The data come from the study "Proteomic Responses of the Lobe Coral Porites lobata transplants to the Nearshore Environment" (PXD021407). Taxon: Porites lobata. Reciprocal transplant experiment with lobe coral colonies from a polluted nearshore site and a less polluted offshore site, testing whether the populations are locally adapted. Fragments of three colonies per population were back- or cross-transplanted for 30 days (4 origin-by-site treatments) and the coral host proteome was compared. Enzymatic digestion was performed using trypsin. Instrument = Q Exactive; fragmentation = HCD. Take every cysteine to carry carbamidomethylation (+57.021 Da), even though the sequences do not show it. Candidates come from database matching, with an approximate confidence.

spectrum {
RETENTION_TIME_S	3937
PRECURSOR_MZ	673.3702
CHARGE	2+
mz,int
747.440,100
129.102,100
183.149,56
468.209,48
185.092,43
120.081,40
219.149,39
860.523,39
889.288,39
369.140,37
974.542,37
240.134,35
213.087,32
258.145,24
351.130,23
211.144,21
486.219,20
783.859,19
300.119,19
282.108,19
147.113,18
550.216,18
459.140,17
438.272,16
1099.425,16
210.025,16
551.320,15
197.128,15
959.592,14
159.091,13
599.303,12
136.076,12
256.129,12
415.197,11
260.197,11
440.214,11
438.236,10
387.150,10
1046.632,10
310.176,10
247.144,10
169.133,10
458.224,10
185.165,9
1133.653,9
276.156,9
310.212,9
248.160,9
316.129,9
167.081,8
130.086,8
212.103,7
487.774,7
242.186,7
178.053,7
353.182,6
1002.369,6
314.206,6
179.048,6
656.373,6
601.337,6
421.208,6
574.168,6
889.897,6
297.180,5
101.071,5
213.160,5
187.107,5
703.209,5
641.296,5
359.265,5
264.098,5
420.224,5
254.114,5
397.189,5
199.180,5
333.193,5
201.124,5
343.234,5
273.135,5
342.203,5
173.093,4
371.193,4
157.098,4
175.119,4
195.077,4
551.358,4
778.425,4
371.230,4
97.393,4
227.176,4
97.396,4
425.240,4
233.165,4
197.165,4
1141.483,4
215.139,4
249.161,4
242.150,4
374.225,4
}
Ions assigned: 147.113: y1 +K, 310.176: y2 +Y, 438.236: y3 +Q, 551.320: y4 +L, 747.440: y6 +PV, 374.225: y6++, 860.523: y7 +I, 959.592: y8 +V, 1046.632: y9 +S, 1133.653: y10 +S, 213.087: b2 +DP, 300.119: b3 +S, 387.150: b4 +S, 486.219: b5 +V, 599.303: b6 +I, 129.102: y1-H2O, 130.086: y1-NH3, 420.224: y3-H2O, 421.208: y3-NH3, 195.077: b2-H2O, 282.108: b3-H2O, 369.140: b4-H2O, 468.209: b5-H2O, 185.092: a2, 458.224: a5, 310.212: int(VIP), 371.193: int(PSSV), 438.272: int(PVLQ), 601.337: int(PVLQY), 101.071: immonium Q, 136.076: immonium Y
Peptide call: DPSSVIPVLQYK (99%)
Molecular formula: C62H100N14O19; Calculated mass: 1344.7289 Da; Explained intensity: 47%; Bond coverage: 9 of 11; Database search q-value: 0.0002; Source protein: RRM domain-containing protein (PLOB_00022960, A0ABN8NN88); Protein positions: 62-73; Species: Porites lobata; Residues the ladder does not order: D1-P2, P7-V8